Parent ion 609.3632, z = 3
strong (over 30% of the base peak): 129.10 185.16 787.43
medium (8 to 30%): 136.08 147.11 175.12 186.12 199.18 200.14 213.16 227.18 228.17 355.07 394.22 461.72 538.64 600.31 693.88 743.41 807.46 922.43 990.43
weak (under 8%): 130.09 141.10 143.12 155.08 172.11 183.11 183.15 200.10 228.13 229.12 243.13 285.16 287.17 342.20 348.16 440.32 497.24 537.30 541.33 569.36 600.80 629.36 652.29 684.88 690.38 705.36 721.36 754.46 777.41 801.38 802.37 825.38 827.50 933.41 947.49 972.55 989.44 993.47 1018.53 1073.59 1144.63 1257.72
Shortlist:
1. IVKVELATGKPGTNTGLK (prob. 0.99)
PTMs: none
Theoretical neutral mass: 1825.0673 Da
Mass error: +0.3 ppm
Cleavages seen: 10 of 17
Residues the ladder does not order: I1-V2, G9-K10, G12-L17
Peaks accounted for:
147.11 → y1+
690.38 → y7+
787.43 → y8+
394.22 → y8++
972.55 → y10+
1073.59 → y11+
537.30 → y11++
1144.63 → y12+
1257.72 → y13+
629.36 → y13++
693.88 → y14++
743.41 → y15++
807.46 → y16++
538.64 → y16+++
213.16 → b2+
440.32 → b4+
569.36 → b5+
129.10 → y1-H2O+
130.09 → y1-NH3+
684.88 → y14-H2O++
185.16 → a2+
287.17 → int(TGK)
342.20 → int(VEL)

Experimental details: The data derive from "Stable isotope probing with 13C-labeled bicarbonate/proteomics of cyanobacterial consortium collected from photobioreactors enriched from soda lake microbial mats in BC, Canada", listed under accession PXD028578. The material is from Phormidium sp. OSCR. Sample details: material: cell pellet; treatment: 13C-bicarbonate (2% 13C); setting: stirred photobioreactor, 16:8 h light:dark. The protein sample was treated with trypsin for digestion. Spectra were acquired by HCD fragmentation; the instrument was Q Exactive.